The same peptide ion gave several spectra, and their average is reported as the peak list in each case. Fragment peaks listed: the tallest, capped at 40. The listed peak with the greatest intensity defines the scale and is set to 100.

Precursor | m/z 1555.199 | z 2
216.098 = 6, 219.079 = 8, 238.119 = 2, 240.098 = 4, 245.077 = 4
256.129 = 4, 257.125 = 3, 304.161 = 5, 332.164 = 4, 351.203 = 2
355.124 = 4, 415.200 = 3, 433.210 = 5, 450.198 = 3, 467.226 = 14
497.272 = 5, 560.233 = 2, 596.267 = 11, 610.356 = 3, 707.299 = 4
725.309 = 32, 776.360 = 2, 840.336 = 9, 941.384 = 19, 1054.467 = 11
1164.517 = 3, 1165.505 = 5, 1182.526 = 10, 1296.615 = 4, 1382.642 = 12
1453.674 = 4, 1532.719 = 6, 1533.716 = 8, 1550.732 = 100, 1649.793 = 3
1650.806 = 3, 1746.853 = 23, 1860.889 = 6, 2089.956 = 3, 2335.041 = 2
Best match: SMLTSQQDENDNPVPASLQITDEEYER
ID confidence: 0.99
PTMs: none | Cleavages seen: 19 of 26 | Order taken from the database: S1-M2, S5-Q7, D8-E9, N10-D11, S17-L18, E26-R27
Fragment assignments: 304.161 is y2; 467.226 is y3; 596.267 is y4; 725.309 is y5; 840.336 is y6; 941.384 is y7; 1054.467 is y8; 1182.526 is y9; 1382.642 is y11; 1453.674 is y12; 1550.732 is y13; 1649.793 is y14; 1746.853 is y15; 1860.889 is y16; 2089.956 is y18; 219.079 is b2; 332.164 is b3; 433.210 is b4; 776.360 is b7; 450.198 is y3-NH3; 707.299 is y5-H2O; 1164.517 is y9-H2O; 1165.505 is y9-NH3; 1532.719 is y13-H2O; 1533.716 is y13-NH3; 415.200 is b4-H2O; 216.098 is int. SQ; 238.119 is int. PAS-H2O; 245.077 is int. DE; 256.129 is int. PAS; 257.125 is int. QQ; 497.272 is int. PASLQ; 610.356 is int. PASLQI; 1650.806 is y14 iso1

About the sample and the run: Source species: Escherichia coli. Precursor fragmentation: HCD.